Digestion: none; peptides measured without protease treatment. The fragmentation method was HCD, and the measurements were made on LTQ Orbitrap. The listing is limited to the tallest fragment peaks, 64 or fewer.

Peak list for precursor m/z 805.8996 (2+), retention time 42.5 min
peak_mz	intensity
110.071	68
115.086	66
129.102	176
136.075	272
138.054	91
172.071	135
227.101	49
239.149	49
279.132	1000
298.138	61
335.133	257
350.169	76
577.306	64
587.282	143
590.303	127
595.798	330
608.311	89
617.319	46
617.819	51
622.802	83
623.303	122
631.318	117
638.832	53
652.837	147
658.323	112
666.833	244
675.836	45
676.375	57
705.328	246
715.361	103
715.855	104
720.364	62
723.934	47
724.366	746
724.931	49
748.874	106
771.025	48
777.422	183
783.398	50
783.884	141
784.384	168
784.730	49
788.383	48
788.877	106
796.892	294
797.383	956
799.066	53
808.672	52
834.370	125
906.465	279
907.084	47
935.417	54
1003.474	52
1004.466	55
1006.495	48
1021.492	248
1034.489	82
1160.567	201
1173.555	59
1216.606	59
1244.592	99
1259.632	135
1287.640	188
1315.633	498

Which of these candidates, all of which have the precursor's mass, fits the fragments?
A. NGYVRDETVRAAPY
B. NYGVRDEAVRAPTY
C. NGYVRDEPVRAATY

Candidate A.

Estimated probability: 0.99
Ions assigned: 136.075 = imm(Y); 172.071 = b2; 279.132 = y2; 335.133 = b3; 350.169 = y3; 577.306 = y5; 587.282 = b10-NH3++; 590.303 = b5; 595.798 = b10++; 622.802 = b11-NH3++; 623.303 = b11-NH3++ isotope; 631.318 = b11++; 638.832 = y11++; 658.323 = b12-NH3++; 666.833 = b12++; 676.375 = y6; 705.328 = b6; 715.361 = b13++; 720.364 = y12++; 748.874 = y13++; 777.422 = y7; 796.892 = prec-H2O++; 797.383 = prec-NH3++; 834.370 = b7; 906.465 = y8; 935.417 = b8; 1003.474 = y9-H2O; 1004.466 = y9-NH3; 1006.495 = a9; 1021.492 = y9; 1034.489 = b9; 1160.567 = y10-NH3; 1173.555 = b10-NH3; 1244.592 = b11-NH3; 1259.632 = y11-NH3; 1315.633 = b12-NH3